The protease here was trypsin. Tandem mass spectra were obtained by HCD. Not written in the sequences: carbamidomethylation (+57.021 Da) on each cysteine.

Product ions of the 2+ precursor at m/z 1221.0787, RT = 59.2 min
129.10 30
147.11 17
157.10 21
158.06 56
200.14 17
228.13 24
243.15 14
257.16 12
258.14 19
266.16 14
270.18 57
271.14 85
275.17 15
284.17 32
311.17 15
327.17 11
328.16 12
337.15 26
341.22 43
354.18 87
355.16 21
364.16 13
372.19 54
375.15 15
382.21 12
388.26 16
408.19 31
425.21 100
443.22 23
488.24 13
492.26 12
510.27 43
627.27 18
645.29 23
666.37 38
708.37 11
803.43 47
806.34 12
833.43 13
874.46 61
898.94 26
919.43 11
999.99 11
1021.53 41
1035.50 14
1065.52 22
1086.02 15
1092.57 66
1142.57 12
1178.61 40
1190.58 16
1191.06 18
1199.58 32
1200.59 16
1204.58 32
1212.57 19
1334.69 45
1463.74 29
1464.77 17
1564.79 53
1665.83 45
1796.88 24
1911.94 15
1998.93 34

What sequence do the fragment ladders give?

The precursor's neutral mass is 2440.143 Da, given m/z 1221.0787 and charge 2+.

y ladder, starting at 19.018 for water plus a proton, read from the C-terminus:
y1 147.11: +128.09 = K
y2 284.17: +137.06 = H
y4 510.27: +226.10 = a gap that fits E + P (order open)
y5 666.37: +156.10 = R
y6 803.43: +137.06 = H
y7 874.46: +71.03 = A
y8 1021.53: +147.07 = F
y9 1092.57: +71.04 = A
y11 1334.69: +242.12 = a gap that fits E + L/I, or K + N, or N + Q (order open)
y12 1463.74: +129.05 = E
y13 1564.79: +101.05 = T
y14 1665.83: +101.04 = T
y15 1796.88: +131.05 = M
y17 1998.93: +202.05 = a gap that fits D + S (order open)
Mass difference, last y ion to MH+: 442.22 = a gap, not read here

b ladder, starting at 1.007 for a proton, read from the N-terminus:
b1 158.06: +157.05 = N with the terminal +43.01
b2 271.14: +113.08 = L/I
b3 372.19: +101.05 = T
b4 443.22: +71.03 = A
b6 645.29: +202.07 = a gap that fits A + M, or D + S (order open)

Together the steps give [Carbamyl]-NLTA[202.07 Da]MTTE[242.12 Da]AFAHR[226.10 Da]HK, with each open stretch written as its mass. Mass does not tell L from I, so L stands for either.

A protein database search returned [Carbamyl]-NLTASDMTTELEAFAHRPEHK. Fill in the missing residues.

202.07 Da is SD, whose residues add up to 202.059.
242.12 Da is LE, whose residues add up to 242.127.
226.10 Da is PE, whose residues add up to 226.095.
The peptide's calculated mass is 2440.144 Da.

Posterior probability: 0.99
Identified fragments:
| m/z | ion |
|---|---|
| 147.11 | y1 |
| 284.17 | y2 |
| 510.27 | y4 |
| 666.37 | y5 |
| 803.43 | y6 |
| 874.46 | y7 |
| 1021.53 | y8 |
| 1092.57 | y9 |
| 1334.69 | y11 |
| 1463.74 | y12 |
| 1564.79 | y13 |
| 1665.83 | y14 |
| 1796.88 | y15 |
| 898.94 | y15^2+ |
| 1998.93 | y17 |
| 158.06 | b1 |
| 271.14 | b2 |
| 372.19 | b3 |
| 443.22 | b4 |
| 645.29 | b6 |
| 129.10 | y1-H2O |
| 266.16 | y2-H2O |
| 492.26 | y4-H2O |
| 1204.58 | y10-NH3 |
| 354.18 | b3-H2O |
| 355.16 | b3-NH3 |
| 425.21 | b4-H2O |
| 627.27 | b6-H2O |
| 243.15 | a2 |
| 1212.57 | precursor-NH3^2+ |
| 364.16 | internal PEH |
| 375.15 | internal TASD |